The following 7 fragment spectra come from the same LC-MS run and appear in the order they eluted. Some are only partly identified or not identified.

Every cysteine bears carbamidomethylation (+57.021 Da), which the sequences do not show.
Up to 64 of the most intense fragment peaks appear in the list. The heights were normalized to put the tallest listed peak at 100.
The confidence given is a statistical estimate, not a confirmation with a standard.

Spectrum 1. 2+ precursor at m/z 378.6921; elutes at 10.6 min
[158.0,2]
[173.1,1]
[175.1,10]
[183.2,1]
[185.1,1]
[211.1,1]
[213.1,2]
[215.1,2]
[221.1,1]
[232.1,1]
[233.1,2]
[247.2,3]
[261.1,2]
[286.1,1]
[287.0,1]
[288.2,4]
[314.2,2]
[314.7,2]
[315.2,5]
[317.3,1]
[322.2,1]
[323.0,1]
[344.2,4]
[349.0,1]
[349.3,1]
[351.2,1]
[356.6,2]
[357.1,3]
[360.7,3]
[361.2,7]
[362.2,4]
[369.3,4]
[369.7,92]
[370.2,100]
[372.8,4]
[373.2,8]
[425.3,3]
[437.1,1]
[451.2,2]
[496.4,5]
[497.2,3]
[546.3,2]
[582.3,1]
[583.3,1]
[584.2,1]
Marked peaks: none made
First choice: none found

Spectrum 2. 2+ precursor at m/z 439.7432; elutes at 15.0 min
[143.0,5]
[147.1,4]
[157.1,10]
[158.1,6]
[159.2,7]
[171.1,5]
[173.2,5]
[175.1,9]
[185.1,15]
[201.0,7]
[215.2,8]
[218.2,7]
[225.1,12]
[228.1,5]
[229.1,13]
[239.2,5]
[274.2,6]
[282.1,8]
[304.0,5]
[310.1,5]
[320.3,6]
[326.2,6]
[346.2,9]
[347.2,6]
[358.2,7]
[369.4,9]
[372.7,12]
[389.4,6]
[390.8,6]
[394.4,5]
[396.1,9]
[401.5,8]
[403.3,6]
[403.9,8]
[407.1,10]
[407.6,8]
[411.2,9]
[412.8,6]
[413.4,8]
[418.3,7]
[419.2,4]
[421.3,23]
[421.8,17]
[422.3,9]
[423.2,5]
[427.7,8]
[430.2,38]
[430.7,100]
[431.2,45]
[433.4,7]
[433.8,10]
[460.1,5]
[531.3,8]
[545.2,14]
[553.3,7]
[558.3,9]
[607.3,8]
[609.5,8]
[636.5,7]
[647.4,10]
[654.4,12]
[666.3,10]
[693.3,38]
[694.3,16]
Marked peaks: y1-H2O 157.1, y1 175.1, b2 225.1, b3 326.2, y3 369.4, b4-H2O 421.3, precursor-H2O++ 430.7, y5 553.3, b6 607.3, y6-H2O 636.5, y6 654.4
First choice: SHTLAPPR
Conf.: more likely than not, 75%

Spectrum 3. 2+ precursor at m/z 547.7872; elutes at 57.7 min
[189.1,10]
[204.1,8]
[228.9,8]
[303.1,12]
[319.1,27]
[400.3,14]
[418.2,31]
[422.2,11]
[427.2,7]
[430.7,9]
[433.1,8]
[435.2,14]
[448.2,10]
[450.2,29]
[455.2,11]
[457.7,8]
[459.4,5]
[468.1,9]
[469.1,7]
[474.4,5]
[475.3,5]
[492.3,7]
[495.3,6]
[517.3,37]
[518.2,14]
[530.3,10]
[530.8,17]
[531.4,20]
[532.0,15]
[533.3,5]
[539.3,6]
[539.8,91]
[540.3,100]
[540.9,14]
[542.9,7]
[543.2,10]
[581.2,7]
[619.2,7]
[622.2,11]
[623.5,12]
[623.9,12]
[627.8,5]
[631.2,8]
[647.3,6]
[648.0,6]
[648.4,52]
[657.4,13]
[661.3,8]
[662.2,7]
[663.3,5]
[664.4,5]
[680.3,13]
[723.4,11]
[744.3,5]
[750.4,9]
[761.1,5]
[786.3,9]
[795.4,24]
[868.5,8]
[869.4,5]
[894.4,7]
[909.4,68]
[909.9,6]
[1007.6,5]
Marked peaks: none made
First choice: no reliable match

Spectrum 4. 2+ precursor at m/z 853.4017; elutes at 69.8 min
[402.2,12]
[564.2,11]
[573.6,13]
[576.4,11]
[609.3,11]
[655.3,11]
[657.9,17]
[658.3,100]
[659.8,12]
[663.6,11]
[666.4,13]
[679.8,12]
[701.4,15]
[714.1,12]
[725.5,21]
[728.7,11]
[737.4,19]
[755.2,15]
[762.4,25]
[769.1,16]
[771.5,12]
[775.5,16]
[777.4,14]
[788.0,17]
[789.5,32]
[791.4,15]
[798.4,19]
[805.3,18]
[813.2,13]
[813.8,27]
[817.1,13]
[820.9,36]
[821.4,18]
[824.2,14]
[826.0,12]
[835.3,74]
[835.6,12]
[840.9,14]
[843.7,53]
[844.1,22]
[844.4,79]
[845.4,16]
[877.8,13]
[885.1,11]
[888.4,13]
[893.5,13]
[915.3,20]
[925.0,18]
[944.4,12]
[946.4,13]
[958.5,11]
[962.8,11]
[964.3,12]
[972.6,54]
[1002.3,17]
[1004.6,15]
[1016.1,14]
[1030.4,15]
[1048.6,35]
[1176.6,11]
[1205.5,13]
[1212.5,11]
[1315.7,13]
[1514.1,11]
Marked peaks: y6 658.3, y14++ 775.5, y8 843.7, precursor-H2O++ 844.4, y9 972.6, b10 1048.6, y12 or b13 1315.7
First choice: GVYADDIEGQPGLESR
Conf.: more likely than not, 70%

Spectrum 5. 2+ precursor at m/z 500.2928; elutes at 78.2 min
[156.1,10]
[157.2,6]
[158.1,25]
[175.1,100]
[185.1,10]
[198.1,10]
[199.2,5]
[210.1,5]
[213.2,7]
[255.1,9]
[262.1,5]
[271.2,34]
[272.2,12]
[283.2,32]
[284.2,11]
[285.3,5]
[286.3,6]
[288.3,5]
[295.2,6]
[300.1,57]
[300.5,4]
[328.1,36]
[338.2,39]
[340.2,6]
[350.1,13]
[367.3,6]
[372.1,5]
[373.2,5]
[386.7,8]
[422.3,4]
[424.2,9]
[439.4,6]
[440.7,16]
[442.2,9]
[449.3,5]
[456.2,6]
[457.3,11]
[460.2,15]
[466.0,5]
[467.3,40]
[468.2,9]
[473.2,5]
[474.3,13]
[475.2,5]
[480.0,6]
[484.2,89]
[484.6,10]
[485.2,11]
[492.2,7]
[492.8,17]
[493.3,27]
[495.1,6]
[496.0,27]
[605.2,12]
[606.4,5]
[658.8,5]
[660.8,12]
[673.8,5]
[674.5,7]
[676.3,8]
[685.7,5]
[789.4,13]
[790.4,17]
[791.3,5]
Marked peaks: none made
First choice: no peptide assigned

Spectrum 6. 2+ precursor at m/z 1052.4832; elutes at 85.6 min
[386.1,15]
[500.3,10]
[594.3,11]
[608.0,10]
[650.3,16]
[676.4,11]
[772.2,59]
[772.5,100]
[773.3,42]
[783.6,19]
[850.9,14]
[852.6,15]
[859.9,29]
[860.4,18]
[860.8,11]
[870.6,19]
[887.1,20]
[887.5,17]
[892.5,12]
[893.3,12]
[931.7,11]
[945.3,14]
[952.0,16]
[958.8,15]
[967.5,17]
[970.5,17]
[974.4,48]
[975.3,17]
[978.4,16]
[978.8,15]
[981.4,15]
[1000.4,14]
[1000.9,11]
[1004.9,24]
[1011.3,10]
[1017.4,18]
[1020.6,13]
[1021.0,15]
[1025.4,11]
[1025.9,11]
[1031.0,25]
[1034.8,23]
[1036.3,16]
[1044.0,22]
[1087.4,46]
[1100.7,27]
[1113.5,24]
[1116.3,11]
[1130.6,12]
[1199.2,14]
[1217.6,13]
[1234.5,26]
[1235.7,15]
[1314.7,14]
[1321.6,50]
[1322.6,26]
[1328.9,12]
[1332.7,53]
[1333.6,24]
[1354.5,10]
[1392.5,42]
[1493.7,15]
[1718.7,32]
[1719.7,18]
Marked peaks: none made
First choice: none found

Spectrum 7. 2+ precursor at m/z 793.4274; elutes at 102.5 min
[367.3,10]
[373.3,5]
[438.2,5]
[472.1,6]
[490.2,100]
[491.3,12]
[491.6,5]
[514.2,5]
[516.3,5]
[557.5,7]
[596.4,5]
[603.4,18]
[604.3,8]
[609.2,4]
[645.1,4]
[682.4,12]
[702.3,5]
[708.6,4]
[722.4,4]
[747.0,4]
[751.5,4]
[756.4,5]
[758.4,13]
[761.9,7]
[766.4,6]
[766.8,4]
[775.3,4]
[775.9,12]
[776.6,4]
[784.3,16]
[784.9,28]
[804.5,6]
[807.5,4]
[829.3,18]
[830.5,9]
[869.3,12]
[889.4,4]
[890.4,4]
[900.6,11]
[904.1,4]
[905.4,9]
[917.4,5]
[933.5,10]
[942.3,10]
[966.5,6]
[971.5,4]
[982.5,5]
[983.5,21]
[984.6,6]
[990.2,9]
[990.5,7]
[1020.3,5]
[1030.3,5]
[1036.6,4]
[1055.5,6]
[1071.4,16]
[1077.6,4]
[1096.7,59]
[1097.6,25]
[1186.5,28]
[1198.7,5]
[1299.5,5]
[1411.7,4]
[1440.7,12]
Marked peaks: y4 490.2, y4 M+1 491.3, b5 557.5, y5 603.4, y5 M+1 604.3, y6 702.3, y12++ 708.6, b7 756.4, precursor-H2O++ 784.3, y7 830.5, b9-NH3 966.5, b9 983.5, b9 M+1 984.6, b10 1096.7, b10 M+1 1097.6, b13 1411.7
First choice: GLLLCAQQVLPSMR
Conf.: highly likely, 90%
Formula: C68H120N20O19S2
Precursor mass error: -4.9 ppm
Bonds covered: 7 of 13

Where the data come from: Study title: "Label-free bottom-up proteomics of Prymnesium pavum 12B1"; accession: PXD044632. The sample originates from Prymnesium parvum. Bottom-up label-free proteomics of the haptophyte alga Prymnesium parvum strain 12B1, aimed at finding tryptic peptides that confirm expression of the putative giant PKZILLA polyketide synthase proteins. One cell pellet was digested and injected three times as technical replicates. Recorded for this sample: strain: 12B1; material: lyophilized cell pellet; extract: tryptic peptides (urea/SDS lysate). Proteolysis was carried out with trypsin. For these measurements the instrument was Orbitrap Fusion and fragmentation was done by CID. Expect fragment mass errors of up to 0.5 m/z.